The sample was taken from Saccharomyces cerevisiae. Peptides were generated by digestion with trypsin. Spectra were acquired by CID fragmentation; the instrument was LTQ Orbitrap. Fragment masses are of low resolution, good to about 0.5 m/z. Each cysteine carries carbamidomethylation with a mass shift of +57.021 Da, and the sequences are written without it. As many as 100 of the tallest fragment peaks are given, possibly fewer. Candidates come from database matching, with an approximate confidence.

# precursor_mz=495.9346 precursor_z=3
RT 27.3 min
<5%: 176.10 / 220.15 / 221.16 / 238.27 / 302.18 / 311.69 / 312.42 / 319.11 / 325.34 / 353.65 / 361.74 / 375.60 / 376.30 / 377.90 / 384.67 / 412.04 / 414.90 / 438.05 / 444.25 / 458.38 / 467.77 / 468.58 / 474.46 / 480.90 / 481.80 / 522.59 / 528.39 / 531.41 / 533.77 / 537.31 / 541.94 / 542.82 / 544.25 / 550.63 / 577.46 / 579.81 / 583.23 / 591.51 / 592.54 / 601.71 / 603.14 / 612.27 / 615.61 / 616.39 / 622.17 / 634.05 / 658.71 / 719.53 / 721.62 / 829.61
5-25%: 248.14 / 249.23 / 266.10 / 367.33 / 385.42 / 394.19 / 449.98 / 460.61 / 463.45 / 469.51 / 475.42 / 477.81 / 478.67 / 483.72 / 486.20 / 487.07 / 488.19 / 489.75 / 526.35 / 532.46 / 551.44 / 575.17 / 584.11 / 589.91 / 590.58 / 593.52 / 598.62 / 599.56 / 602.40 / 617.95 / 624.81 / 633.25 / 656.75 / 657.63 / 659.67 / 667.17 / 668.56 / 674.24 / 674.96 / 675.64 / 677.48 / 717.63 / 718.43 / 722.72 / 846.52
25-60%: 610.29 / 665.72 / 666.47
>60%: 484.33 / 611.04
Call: HQAGK[+4.0251]NQWFFSK[+4.0251] - 99%
Mods: a SILAC label on K5 and a SILAC label on K12 | Mass error: +3.7 ppm | Matched intensity: 22% | Bond coverage: 8 of 11 | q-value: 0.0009
Fragment annotation: 611.04 [y10(2+)], 674.96 [y11(2+)], 266.10 [b2], 668.56 [b11(2+)], 718.43 [y5], 249.23 [b2-NH3], 477.81 [b8(2+)], 526.35 [b5], 532.46 [y4], 394.19 [b4], 846.52 [y6], 719.53 [y5 13C]